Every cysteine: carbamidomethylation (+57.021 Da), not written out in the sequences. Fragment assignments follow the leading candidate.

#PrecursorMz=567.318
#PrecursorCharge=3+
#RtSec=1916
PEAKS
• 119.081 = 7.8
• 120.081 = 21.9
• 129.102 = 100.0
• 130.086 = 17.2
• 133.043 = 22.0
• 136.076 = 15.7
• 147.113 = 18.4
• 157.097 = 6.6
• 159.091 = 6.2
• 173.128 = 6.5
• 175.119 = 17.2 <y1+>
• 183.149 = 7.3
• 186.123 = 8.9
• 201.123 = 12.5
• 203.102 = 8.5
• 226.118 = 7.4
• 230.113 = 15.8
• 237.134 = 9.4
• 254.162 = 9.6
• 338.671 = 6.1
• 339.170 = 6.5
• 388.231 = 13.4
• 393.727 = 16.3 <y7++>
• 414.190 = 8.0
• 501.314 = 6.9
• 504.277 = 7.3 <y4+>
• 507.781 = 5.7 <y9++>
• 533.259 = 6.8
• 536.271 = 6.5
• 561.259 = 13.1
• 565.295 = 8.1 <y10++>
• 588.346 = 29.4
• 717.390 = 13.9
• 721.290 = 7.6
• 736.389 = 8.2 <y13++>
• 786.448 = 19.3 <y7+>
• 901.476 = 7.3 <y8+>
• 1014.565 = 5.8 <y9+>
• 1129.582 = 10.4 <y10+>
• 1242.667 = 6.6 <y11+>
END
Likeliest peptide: KVTQLDLDGPKELSR isolated at M+1 [0.90]
Modified residues: none
Formula: C73H127N21O25
Calculated monoisotopic mass: 1697.9312 Da
Protein match: 28 kDa heat- and acid-stable phosphoprotein (PDAP1, Q13442)
Position in protein: 95-109
Observed mass: 1698.932 Da (M+1 peak)
Residues the ladder does not order: K1-V2, T3-Q4, G9-K11, E12-S14

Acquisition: organism=Homo sapiens. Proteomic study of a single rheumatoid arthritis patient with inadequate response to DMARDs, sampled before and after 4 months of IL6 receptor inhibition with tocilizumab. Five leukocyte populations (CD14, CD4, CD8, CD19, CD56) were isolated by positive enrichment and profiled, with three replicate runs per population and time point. Recorded for this sample: clinical group: rheumatoid arthritis; material: CD4+ T cells; method: LC-MS/MS Q Exactive. Cleavage enzyme: trypsin. Fragment ions were generated by HCD.